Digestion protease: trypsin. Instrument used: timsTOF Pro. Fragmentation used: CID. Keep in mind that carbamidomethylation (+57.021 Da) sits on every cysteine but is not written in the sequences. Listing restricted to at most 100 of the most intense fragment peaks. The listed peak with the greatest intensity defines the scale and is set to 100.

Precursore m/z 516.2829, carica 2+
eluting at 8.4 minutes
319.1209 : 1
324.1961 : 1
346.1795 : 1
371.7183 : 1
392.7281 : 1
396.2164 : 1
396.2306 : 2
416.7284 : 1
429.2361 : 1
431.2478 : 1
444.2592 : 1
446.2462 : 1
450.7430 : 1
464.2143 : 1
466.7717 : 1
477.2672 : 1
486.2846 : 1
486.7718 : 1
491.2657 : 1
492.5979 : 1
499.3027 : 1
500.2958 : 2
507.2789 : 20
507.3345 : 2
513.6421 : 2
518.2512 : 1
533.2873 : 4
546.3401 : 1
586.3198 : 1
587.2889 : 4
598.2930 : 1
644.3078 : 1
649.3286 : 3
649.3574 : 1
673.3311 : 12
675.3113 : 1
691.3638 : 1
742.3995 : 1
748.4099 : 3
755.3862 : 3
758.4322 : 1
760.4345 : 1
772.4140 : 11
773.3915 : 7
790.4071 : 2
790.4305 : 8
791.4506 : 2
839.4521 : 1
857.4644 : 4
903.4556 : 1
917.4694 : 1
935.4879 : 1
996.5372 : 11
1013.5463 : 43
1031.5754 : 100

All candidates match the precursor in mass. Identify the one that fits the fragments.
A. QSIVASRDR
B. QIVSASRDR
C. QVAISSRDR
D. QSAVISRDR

Answer: B (QIVSASRDR).

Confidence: very high
Peak assignments:
mz,ion
507.28,precursor-H2O++
673.33,y6-H2O
772.41,y7-H2O
773.39,y7-NH3
857.46,b8
533.29,y4
587.29,y5-NH3
790.41,y7
446.25,y3
691.36,y6
429.24,b8++
324.20,b3-NH3
839.45,b8-H2O
586.32,b6
346.18,y6++
371.72,b7++